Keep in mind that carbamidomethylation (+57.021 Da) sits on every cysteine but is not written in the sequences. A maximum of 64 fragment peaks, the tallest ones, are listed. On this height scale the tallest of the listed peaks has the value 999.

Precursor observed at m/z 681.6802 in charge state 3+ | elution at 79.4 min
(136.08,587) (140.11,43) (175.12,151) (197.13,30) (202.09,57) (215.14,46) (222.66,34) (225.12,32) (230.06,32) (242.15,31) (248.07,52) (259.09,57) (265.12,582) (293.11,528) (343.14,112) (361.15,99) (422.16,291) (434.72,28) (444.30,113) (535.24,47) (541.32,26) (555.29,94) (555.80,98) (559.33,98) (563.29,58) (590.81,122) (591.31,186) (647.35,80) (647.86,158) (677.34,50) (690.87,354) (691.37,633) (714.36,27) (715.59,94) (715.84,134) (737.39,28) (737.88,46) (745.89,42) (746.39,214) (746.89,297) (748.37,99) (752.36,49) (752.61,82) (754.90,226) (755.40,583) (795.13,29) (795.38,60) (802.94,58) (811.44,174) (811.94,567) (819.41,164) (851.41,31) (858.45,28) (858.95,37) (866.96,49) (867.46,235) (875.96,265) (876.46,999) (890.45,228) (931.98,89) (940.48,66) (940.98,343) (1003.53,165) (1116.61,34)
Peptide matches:
* YEELQSLAGK[+56.0262]HGDDLRR [0.90]
Mods: propionylation on K10; Formula: C87H139N27O30; Error: +0.3 ppm; Source protein: Keratin, type II cytoskeletal 8 (KRT8, P05787); Location: 286-302; Observed mass: 2042.019 Da
Peak identities: 175.12 (y1) | 444.30 (y3) | 222.66 (y3++) | 559.33 (y4) | 434.72 (y7++) | 555.29 (y9++) | 590.81 (y10++) | 647.35 (y11++) | 690.87 (y12++) | 754.90 (y13++) | 811.44 (y14++) | 875.96 (y15++) | 940.48 (y16++) | 293.11 (b2) | 422.16 (b3) | 535.24 (b4) | 541.32 (y4-H2O) | 714.36 (y6-NH3) | 851.41 (y7-NH3) | 745.89 (y13-H2O++) | 746.39 (y13-NH3++) | 802.94 (y14-NH3++) | 866.96 (y15-H2O++) | 867.46 (y15-NH3++) | 931.98 (y16-NH3++) | 265.12 (a2) | 242.15 (int(LQ)) | 259.09 (int(EE)) | 136.08 (Imm-Y) | 555.80 (y9++ iso1) | 746.89 (y13-NH3++ iso1)

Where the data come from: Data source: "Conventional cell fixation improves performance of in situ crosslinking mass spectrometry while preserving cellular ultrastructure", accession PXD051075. Organisms in this study: Escherichia coli and Homo sapiens. Sample details: strain: A549; material: cells; treatment: 4% formaldehyde fixation; dose: 1 mM labeling reagent; time: 30 min labeling; medium: Ham's F-12K with 10% FBS. The peptides result from digestion with trypsin. Instrument and fragmentation method: Orbitrap Eclipse, HCD.